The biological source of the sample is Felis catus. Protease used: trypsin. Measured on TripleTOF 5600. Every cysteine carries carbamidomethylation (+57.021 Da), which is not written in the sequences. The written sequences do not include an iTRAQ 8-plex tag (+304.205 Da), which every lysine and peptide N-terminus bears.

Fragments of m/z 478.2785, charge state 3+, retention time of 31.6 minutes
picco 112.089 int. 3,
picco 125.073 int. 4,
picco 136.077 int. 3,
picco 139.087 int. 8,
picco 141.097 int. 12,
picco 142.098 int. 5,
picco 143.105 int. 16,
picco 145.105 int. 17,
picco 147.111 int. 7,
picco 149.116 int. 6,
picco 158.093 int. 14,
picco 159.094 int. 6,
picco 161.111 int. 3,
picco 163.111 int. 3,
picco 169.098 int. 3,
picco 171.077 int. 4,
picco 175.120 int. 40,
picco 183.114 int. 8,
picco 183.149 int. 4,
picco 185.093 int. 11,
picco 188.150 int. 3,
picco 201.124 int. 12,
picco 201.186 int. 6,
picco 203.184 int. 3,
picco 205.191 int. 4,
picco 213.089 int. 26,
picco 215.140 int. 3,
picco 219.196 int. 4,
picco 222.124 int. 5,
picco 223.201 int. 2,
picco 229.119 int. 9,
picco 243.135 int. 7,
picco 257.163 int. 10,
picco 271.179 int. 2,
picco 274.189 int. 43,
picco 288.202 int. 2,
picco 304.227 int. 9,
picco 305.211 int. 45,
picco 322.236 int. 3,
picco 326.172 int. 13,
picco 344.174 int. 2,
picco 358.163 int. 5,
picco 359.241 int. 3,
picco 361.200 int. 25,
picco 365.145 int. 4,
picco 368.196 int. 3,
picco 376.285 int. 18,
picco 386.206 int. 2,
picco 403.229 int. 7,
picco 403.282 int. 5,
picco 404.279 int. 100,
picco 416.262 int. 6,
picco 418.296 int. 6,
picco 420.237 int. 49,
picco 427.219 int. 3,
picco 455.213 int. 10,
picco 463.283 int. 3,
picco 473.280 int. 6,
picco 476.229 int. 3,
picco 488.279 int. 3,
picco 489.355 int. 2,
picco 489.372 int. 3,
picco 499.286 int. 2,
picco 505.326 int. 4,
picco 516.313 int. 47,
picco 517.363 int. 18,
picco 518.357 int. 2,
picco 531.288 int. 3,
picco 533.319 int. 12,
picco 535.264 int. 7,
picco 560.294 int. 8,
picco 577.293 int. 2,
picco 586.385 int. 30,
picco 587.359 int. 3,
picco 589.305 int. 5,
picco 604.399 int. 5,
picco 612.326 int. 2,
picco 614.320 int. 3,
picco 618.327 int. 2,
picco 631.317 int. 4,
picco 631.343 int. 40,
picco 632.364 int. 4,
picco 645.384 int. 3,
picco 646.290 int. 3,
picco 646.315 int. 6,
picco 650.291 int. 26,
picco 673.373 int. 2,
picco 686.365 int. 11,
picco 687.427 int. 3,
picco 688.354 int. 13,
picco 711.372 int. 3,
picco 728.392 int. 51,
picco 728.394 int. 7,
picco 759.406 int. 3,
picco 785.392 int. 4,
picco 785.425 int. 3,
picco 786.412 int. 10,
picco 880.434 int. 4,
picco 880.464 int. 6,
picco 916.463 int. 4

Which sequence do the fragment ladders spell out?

In neutral form, the 3+ precursor at m/z 478.2785 has a mass of 1431.814 Da.

y series | from C-terminus | start H2O + H+ (19.018):
y1 175.120: +156.102 = R
y2 274.189: +99.069 = V
y3 403.229: +129.040 = E
y4 516.313: +113.084 = L/I
y5 631.343: +115.030 = D
y6 728.394: +97.051 = P
y8 916.463: +188.069 = tentatively G + M, or S + T, order unknown
End of the y ladder to MH+: 516.36 = tentatively L/I + V, after taking off the terminal +304.21, order unknown

b ladder from the N-terminus, baseline proton = 1.007:
b1 404.279: +403.272 = V with the terminal +304.21
b2 517.363: +113.084 = L/I
b3 604.399: +87.036 = S

The complement of y 728.394 lies 101.04 from b 604.399: T

Peptide match VLSTPDLEVR; calc. mass 1431.824 Da. Note that the steps do not separate L from I.

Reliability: near certain
Fragment ions: 158.093 (y1-NH3), 175.120 (y1), 257.163 (y2-NH3), 274.189 (y2), 305.211 (tag ion), 326.172 (internal-PDL), 358.163 (internal-DLE), 376.285 (a1), 386.206 (y3-NH3), 403.229 (y3), 404.279 (b1), 427.219 (internal-TPDL), 455.213 (internal-PDLE), 489.372 (a2), 499.286 (y4-NH3), 516.313 (y4), 517.363 (b2), 586.385 (b3-H2O), 604.399 (b3), 614.320 (y5-NH3), 631.343 (y5), 687.427 (b4-H2O), 711.372 (y6-NH3), 728.394 (y6), 916.463 (y8)